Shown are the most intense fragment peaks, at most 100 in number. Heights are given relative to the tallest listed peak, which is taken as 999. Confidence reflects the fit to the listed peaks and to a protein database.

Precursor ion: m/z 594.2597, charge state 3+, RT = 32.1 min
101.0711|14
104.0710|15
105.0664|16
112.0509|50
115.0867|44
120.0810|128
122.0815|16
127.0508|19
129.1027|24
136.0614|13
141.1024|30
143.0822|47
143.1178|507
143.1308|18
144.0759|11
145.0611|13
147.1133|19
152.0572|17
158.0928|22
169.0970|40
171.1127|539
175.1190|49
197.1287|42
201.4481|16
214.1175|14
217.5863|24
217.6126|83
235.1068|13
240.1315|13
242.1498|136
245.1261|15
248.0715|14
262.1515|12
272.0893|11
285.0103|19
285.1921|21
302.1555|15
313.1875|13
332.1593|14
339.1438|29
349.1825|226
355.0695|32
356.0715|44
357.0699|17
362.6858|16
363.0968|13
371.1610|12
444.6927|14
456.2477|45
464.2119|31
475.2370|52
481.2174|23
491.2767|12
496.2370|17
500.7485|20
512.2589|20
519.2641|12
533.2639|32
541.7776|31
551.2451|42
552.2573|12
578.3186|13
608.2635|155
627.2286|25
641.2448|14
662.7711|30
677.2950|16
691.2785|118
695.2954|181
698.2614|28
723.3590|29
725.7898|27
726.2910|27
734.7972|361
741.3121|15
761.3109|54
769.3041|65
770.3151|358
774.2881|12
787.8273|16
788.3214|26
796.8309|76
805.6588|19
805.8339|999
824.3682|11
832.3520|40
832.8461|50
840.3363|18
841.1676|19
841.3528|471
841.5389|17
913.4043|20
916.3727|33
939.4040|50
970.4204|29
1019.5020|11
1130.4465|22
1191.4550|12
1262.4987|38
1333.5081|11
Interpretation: VAAASGH[+57.0215]C[+57.0215]GAFSGSDSSR
Confidence in the match: fairly high, 90%
PTMs: carbamidomethylation on H7 and carbamidomethylation on C8; Chemical formula: C70H109N25O28S; From protein: Constitutive coactivator of PPAR-gamma-like protein 1 (FAM120A, Q9NZB2); Organism: Homo sapiens; Neutral mass: 1779.757 Da; Residues the ladder does not order: none
Peaks accounted for: 175.1190 [y1 +R], 262.1515 [y2 +S], 349.1825 [y3 +S], 464.2119 [y4 +D], 551.2451 [y5 +S], 608.2635 [y6 +G], 695.2954 [y7 +S], 913.4043 [y9 +AF], 970.4204 [y10 +G], 1130.4465 [y11 +C[+57.0215]], 662.7711 [y12(2+) +H[+57.0215]], 691.2785 [y13(2+) +G], 734.7972 [y14(2+) +S], 770.3151 [y15(2+) +A], 805.8339 [y16(2+) +A], 841.3528 [y17(2+) +A], 171.1127 [b2 +VA], 242.1498 [b3 +A], 313.1875 [b4 +A], 939.4040 [b10], 158.0928 [y1-NH3], 245.1261 [y2-NH3], 332.1593 [y3-NH3], 339.1438 [y7-H2O(2+)], 725.7898 [y14-H2O(2+)], 726.2910 [y14-NH3(2+)], 761.3109 [y15-H2O(2+)], 796.8309 [y16-H2O(2+)], 832.3520 [y17-H2O(2+)], 832.8461 [y17-NH3(2+)], 143.1178 [a2], 285.1921 [a4], 115.0867 [AA-CO internal], 127.0508 [SG-H2O internal], 143.0822 [AA internal], 145.0611 [SG internal], 214.1175 [AAA internal], 235.1068 [FS internal], 120.0810 [immonium F]

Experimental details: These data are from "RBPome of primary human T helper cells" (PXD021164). Species sampled: Homo sapiens. The sample: material: CD4+ T helper cells (TH0 culture); treatment: UV crosslinking; extract: oligo-dT RNA interactome capture eluate, RNase treated. Proteolysis: trypsin. The instrument was Q Exactive HF, and the fragmentation method was HCD.